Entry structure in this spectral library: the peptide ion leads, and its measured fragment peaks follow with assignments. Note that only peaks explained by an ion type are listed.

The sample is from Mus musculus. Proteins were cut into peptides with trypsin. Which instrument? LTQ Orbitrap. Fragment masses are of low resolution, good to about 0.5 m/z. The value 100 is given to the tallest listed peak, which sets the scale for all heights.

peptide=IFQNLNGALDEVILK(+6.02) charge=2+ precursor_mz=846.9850
588.31 | 13 (a5);
616.18 | 25 (b5);
707.72 | 33 (y13-H2O²⁺);
713.23 | 22 (b6-NH3);
714.21 | 8 (b6-NH3 isotope);
716.91 | 27 (y13²⁺);
722.34 | 26 (y6);
729.96 | 100 (b6);
770.30 | 10 (b7-NH3);
835.59 | 32 (y7);
837.69 | 23 (p-H2O²⁺);
954.45 | 12 (b9-NH3);
963.54 | 58 (y9);
1060.44 | 9 (y10-NH3);
1077.45 | 80 (y10);
1086.50 | 11 (b10);
1190.40 | 21 (y11);
1304.58 | 24 (y12);
1314.45 | 10 (b12);
1409.77 | 18 (b13-H2O);
1410.88 | 9 (b13-H2O isotope);
1540.56 | 11 (b14)
Chance of being right: 99%

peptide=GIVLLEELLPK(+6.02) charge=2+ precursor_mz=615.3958
250.23 | 20 (y2);
270.08 | 4 (b3);
363.37 | 33 (y3);
496.13 | 9 (b5);
530.49 | 8 (y9²⁺);
588.15 | 4 (y5-NH3);
734.07 | 14 (y6);
754.23 | 5 (b7);
847.31 | 10 (y7);
867.33 | 75 (b8);
960.46 | 4 (y8);
980.29 | 100 (b9);
981.26 | 5 (b9 isotope)
Chance of being right: 99%